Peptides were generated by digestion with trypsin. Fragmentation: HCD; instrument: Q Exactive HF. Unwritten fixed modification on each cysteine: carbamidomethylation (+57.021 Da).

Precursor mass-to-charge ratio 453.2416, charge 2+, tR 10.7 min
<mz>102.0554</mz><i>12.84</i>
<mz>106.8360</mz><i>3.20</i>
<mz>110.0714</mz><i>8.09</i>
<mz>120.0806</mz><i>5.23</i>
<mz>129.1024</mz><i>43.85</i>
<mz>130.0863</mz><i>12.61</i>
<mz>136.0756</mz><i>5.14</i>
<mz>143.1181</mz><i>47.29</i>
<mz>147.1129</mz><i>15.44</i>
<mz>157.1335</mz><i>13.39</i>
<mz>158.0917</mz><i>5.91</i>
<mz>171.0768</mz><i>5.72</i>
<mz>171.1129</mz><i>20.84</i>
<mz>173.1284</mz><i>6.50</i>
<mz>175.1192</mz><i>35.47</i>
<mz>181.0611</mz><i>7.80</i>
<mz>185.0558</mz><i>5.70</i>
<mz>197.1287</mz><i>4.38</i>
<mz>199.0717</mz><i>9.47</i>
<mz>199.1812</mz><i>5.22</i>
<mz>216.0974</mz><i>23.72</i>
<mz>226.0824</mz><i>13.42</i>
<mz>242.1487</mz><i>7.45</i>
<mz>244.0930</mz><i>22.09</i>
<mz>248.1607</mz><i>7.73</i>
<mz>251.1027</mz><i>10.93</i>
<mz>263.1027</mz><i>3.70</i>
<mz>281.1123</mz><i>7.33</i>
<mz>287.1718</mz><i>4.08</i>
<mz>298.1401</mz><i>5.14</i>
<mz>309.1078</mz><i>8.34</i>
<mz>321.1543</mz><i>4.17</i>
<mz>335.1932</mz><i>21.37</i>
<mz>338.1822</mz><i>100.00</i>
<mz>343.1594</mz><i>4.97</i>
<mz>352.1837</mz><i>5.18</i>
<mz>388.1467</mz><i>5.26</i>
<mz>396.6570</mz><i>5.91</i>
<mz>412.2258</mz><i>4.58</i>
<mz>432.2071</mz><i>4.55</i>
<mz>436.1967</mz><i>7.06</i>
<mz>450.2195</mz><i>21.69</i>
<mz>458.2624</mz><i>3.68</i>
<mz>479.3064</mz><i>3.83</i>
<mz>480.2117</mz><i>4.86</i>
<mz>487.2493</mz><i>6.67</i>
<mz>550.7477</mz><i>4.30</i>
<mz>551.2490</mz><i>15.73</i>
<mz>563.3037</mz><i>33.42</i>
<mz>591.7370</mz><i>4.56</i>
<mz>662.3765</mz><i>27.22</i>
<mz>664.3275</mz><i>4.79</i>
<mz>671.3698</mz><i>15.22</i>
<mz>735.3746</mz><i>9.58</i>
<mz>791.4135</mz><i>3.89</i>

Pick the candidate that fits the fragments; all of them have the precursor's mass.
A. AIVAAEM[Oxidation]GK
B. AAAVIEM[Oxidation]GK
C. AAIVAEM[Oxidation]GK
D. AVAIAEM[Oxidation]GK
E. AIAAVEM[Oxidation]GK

AVAIAEM[Oxidation]GK, listed as D. How many b and y ions match? 3 for A, 2 for B, 3 for C, 7 for D and 2 for E.

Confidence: almost certain, 99%
Peak identities:
imm. E: 102.0554
y1-H2O: 129.1024
y1-NH3: 130.0863
a2: 143.1181
y1: 147.1129
b2: 171.1129
b3: 242.1487
y3-CH4SO: 287.1718
y4: 480.2117
y5-CH4SO: 487.2493
y5: 551.2490
y6: 664.3275
y7-CH4SO: 671.3698
y7: 735.3746